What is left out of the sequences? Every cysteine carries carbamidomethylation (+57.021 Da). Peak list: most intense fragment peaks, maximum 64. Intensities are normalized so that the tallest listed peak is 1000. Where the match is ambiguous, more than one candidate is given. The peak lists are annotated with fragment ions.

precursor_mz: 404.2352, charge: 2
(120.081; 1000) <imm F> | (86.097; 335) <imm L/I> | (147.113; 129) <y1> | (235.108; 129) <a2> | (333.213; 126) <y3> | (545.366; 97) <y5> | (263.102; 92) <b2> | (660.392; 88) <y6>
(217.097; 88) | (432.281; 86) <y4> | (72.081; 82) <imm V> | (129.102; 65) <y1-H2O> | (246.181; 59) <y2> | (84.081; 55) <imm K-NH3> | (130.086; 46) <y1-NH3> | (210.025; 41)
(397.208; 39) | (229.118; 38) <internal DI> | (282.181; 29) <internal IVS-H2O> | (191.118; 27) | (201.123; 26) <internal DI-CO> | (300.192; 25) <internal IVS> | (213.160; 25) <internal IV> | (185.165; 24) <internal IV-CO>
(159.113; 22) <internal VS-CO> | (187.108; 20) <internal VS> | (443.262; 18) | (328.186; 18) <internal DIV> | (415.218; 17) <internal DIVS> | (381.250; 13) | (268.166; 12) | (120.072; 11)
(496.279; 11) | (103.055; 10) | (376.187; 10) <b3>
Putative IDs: {"FDIVSVK": "near certain"}
Modifications: none; Molecular formula: C38H62N8O11; Matched intensity: 91%; From protein: Ribosome maturation factor RimM (rimM, A3DDH3); Protein positions: 51-57; Neutral mass: 806.456 Da; Residues the ladder does not order: none

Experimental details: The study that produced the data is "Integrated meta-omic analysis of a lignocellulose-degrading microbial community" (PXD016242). Proteolysis: trypsin. Instrument and fragmentation method: Q Exactive, HCD.